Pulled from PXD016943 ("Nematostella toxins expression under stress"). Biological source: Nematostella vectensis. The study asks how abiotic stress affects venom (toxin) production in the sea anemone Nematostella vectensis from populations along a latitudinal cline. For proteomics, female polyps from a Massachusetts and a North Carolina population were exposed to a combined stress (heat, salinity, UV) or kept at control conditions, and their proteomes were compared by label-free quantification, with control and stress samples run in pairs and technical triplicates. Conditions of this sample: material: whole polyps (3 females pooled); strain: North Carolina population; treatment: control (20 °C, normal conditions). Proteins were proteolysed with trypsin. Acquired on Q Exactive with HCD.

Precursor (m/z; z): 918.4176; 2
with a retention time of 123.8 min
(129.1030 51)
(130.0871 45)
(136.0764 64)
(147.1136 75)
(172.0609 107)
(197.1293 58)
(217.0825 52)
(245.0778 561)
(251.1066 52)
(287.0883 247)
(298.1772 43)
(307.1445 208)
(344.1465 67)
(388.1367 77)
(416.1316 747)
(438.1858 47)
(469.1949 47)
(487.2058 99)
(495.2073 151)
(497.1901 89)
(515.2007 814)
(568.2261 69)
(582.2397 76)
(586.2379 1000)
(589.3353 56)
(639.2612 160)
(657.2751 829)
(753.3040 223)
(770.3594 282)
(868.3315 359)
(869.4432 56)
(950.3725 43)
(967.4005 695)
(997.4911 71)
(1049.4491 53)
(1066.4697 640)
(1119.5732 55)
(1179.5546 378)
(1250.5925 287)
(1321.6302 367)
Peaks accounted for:
| m/z | ion |
|---|---|
| 147.11 | y1 +K |
| 307.14 | y2 +C(+57.02) |
| 438.19 | y3 +M |
| 495.21 | y4 +G |
| 582.24 | y5 +S |
| 639.26 | y6 +G |
| 753.30 | y7 +N |
| 868.33 | y8 +D |
| 967.40 | y9 +V |
| 1066.47 | y10 +V |
| 1179.55 | y11 +L |
| 1250.59 | y12 +A |
| 1321.63 | y13 +A |
| 172.06 | b1 +(+42.01)-E |
| 287.09 | b2 +D |
| 416.13 | b3 +E |
| 515.20 | b4 +V |
| 586.24 | b5 +A |
| 657.28 | b6 +A |
| 770.36 | b7 +L |
| 129.10 | y1-18 |
| 130.09 | y1-17 |
| 950.37 | y9-17 |
| 1049.45 | y10-17 |
| 497.19 | b4-18 |
| 568.23 | b5-18 |
| 388.14 | a3 |
| 487.21 | a4 |
| 217.08 | internal DE-28 |
| 245.08 | internal DE |
| 344.15 | internal DEV |
Proposed peptide: (+42.01)-EDEVAALVVDNGSGMC(+57.02)K
Confidence in the match: 0.99
Modifications: acetylation on the N-terminus and carbamidomethylation on C16
Formula: C74H122N20O30S2
Calculated monoisotopic mass: 1834.8077 Da
Precursor mass error: +7.0 ppm
Intensity explained: 95%
Bonds covered: 16 of 16
Stretches of unproven order: none